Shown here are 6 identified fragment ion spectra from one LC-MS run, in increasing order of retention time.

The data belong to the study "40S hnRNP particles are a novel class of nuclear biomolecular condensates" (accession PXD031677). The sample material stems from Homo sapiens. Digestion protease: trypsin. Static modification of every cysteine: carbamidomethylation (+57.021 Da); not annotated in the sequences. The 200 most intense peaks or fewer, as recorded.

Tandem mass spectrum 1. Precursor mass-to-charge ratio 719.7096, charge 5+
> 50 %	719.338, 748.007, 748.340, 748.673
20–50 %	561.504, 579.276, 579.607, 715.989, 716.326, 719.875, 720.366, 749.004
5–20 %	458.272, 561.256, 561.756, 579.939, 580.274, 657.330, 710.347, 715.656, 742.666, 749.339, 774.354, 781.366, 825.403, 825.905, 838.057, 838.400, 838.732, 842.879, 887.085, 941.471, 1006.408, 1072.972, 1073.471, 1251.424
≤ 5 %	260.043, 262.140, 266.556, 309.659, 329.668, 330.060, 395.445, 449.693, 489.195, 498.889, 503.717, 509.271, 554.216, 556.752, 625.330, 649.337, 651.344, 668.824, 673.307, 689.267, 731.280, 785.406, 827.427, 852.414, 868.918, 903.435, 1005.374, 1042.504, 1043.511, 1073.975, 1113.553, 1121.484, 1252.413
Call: GSSEQAESDNMDVPPEDDSKEGAGEQKTEHMTR isolated at M+3
ID confidence: fairly confident
Formula: C141H223N43O63S2; Theoretical neutral mass: 3590.5009 Da; Share of listed intensity explained: 42%; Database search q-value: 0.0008; Organism: Homo sapiens; Residues whose order the peaks leave open: G1-Q5, A6-E7, S8-N10, M11-D12, P15-K27, E29-R33
Interpreted peaks: y20^3+ 13C = 748.340; y20^3+ = 748.007; y20^3+ 13C2 = 748.673; y20^3+ 13C3 = 749.004; y19^3+ 13C = 715.989; y19^3+ 13C2 = 716.326; y19^3+ = 715.656; y19^2+ 13C = 1073.471; y19^2+ = 1072.972; y6 = 774.354; b12 = 1251.424; b10 = 1005.374; y5 = 673.307; b5 = 489.195; b7 = 689.267; y20^2+ = 1121.484; y19^2+ 13C2 = 1073.975

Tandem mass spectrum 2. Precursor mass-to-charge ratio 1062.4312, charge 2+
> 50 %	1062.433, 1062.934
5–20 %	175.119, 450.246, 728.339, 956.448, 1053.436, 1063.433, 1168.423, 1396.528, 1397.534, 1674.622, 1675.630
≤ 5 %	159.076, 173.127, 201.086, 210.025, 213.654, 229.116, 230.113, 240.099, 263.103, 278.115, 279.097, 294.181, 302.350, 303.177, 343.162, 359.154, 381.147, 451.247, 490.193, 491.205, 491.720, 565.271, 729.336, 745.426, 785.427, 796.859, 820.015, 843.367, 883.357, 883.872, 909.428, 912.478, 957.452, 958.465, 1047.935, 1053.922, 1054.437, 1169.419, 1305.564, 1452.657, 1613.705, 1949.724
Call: SAAEMYGSSFDLDYDFQR, carrying a sodium ion in place of a proton (+21.982 Da) at an undetermined site
ID confidence: fairly confident
Organism: Homo sapiens
Interpreted peaks: prec^2+ = 1062.433; prec^2+ 13C = 1062.934; y3 = 450.246; prec^2+ 13C2 = 1063.433; y5 = 728.339; b13 = 1396.528; b15 = 1674.622; b11 = 1168.423; y7 = 956.448; y1 = 175.119; b13 13C = 1397.534; prec-H2O^2+ = 1053.436; b15 13C = 1675.630; prec-NH3^2+ = 1053.922; y5 13C = 729.336; b11 13C = 1169.419; y3 13C = 451.247; y7 13C = 957.452; y14^2+ = 883.357; y6 = 843.367; b3 = 230.113; b17 = 1949.724; y4 = 565.271; b4 = 359.154; internal LD = 229.116; y2 = 303.177; b2 = 159.076; internal AE = 201.086; internal DF = 263.103; internal DY = 279.097; b5 = 490.193

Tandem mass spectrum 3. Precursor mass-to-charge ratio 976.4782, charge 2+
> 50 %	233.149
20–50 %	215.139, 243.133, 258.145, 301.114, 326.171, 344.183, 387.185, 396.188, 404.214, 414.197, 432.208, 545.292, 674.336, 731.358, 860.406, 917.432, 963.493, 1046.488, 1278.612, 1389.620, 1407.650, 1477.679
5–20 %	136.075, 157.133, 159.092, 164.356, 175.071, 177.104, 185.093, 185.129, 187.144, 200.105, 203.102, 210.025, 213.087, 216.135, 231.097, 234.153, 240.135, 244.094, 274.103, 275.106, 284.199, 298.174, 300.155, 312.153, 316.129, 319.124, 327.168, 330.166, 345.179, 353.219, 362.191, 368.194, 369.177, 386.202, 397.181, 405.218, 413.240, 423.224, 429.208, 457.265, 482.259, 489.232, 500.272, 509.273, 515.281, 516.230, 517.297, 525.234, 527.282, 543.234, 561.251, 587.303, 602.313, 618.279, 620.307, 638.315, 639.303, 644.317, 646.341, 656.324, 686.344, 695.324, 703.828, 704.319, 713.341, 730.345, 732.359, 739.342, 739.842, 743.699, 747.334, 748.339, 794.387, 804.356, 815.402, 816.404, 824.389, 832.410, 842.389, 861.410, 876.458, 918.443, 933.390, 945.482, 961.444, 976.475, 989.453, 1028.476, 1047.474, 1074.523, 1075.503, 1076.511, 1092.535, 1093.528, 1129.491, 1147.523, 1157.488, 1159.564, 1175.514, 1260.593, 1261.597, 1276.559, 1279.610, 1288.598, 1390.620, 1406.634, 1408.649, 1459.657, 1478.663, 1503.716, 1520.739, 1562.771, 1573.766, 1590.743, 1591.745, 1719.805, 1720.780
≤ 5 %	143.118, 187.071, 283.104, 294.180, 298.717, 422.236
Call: SSSGLLEWESKSDALETL
ID confidence: confident
Formula: C84H134N20O33; Theoretical neutral mass: 1950.9422 Da; Share of listed intensity explained: 63%; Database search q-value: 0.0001; Organism: Homo sapiens; Residues whose order the peaks leave open: S3-G4, K11-D13, T17-L18
Interpreted peaks: y2 = 233.149; b5 = 432.208; b5-H2O = 414.197; internal LE = 243.133; a5 = 404.214; b4-H2O = 301.114; y11 = 1278.612; b8 = 860.406; b14 = 1477.679; b7 = 674.336; y12 = 1407.650; y3-H2O = 344.183; internal SDAL = 387.185; b13-NH3 = 1389.620; b6 = 545.292; y2-H2O = 215.139; y9 = 963.493; internal SGL = 258.145; b6-H2O = 527.282; y10 = 1092.535; b13 = 1406.634; internal ET = 231.097; internal ET-H2O = 213.087; a6 = 517.297; y12 13C = 1408.649; b15 = 1590.743; b14^2+ = 739.342; b9 = 989.453; b7-H2O = 656.324; y13 = 1520.739; b4 = 319.124; internal SDA = 274.103; b8-H2O = 842.389; b13-NH3 13C = 1390.620; internal ESK-H2O = 327.168; internal ESK = 345.179; W immonium = 159.092; internal SK = 216.135; a7 = 646.341; prec^2+ = 976.475; b3-H2O = 244.094; b15 13C = 1591.745; y11 13C = 1279.610; b13-NH3^2+ = 695.324; y4-H2O = 457.265; y3 = 362.191; internal SGL-H2O = 240.135; b14-H2O^2+ = 730.345; internal DAL = 300.155; internal ET-CO = 203.102; b8 13C = 861.410; y8 = 876.458; y11-H2O = 1260.593; b13^2+ = 703.828; b14^2+ 13C = 739.842; y10-H2O = 1074.523; internal AL = 185.129; internal LEW = 429.208; y9-H2O = 945.482; b2 = 175.071; y10-NH3 = 1075.503; y10-NH3 13C = 1076.511; b16 = 1719.805; a15 = 1562.771; b14-H2O = 1459.657; y9^2+ = 482.259; y2 13C = 234.153; internal GLLE = 413.240; y11-H2O 13C = 1261.597; y13-NH3 = 1503.716; y12^2+ = 704.319; a5 13C = 405.218; internal EW = 316.129; internal AL-CO = 157.133; internal SDA 13C = 275.106; internal DA = 187.071

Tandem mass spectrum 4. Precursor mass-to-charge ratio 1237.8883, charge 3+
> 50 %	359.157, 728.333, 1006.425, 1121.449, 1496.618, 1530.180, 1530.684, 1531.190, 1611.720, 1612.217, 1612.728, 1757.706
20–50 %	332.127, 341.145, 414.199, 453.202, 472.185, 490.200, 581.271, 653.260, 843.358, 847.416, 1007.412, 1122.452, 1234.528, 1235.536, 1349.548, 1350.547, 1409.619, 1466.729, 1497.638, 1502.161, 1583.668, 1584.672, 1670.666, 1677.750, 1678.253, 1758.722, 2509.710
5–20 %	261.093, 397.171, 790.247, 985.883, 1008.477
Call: SAAEMYGSVTEHPSPSPLLSSSFDLDYDFQRDY
ID confidence: fairly confident
Formula: C164H235N39O58S; Theoretical neutral mass: 3710.6359 Da; Share of listed intensity explained: 78%; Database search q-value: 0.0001; Organism: Homo sapiens; Residues whose order the peaks leave open: S1-E4, G7-L19, R31-Y33
Interpreted peaks: y7 = 1006.425; b4 = 359.157; y27^2+ 13C = 1530.684; y27^2+ 13C2 = 1531.190; y14 = 1757.706; y27^2+ = 1530.180; y28^2+ 13C = 1612.217; y8 = 1121.449; y28^2+ = 1611.720; y28^2+ 13C2 = 1612.728; y11 = 1496.618; y5 = 728.333; y6 = 843.358; y10 = 1349.548; y9 = 1234.528; y13 = 1670.666; b6 = 653.260; y10 13C = 1350.547; y12 13C = 1584.672; y12 = 1583.668; y14 13C = 1758.722; b5-H2O = 472.185; internal AEM = 332.127; y9 13C = 1235.536; b5 = 490.200; y8 13C = 1122.452; y3 = 453.202; y4 = 581.271; b4-H2O = 341.145

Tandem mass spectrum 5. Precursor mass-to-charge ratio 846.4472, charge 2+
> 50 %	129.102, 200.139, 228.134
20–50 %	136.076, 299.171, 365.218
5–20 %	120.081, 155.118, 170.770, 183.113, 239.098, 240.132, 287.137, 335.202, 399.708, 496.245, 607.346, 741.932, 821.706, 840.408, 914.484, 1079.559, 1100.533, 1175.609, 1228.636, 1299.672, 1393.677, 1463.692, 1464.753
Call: NLANTVTEEILEKAF
ID confidence: fairly confident
Formula: C75H122N18O26; Theoretical neutral mass: 1690.8778 Da; Share of listed intensity explained: 56%; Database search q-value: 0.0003; Organism: Homo sapiens; Residues whose order the peaks leave open: N1-L2, N4-V6, T7-I10, L11-E12, K13-F15
Interpreted peaks: a2 = 200.139; b2 = 228.134; b3 = 299.171; y3 = 365.218; F immonium = 120.081; y9 = 1079.559; y13 = 1464.753; y5 = 607.346; b5-H2O = 496.245; internal ANT = 287.137

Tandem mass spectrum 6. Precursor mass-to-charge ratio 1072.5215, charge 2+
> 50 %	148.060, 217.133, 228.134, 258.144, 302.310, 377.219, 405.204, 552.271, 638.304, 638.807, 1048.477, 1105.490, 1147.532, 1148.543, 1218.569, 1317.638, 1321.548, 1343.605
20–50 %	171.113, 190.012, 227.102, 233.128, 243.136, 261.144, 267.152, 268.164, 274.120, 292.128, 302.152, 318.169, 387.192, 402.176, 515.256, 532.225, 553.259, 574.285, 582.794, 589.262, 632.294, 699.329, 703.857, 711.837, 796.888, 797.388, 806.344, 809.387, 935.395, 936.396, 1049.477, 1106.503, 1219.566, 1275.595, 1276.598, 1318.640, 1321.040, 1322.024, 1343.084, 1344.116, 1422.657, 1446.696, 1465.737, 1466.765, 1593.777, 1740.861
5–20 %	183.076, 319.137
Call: GLPFGCSKEEIVQFFSGLE
ID confidence: confident
Formula: C98H146N22O30S; Theoretical neutral mass: 2143.0296 Da; Share of listed intensity explained: 39%; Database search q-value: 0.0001; Residues whose order the peaks leave open: G1-L2, F4-C6, S7-E10
Interpreted peaks: y4 = 405.204; b12 = 1317.638; y5 = 552.271; b11 = 1218.569; y1 = 148.060; b10 = 1105.490; internal SGL = 258.144; b12 13C = 1318.640; b10 13C = 1106.503; b11 13C = 1219.566; internal FSG-H2O = 274.120; y2 = 261.144; b3 = 268.164; b14^2+ = 796.888; b14^2+ 13C = 797.388; y7-H2O = 809.387; internal PFG = 302.152; y6 = 699.329; b10^2+ = 553.259; b6 = 632.294; y3 = 318.169; b2 = 171.113; y4-H2O = 387.192; y2-H2O = 243.136; internal FSG = 292.128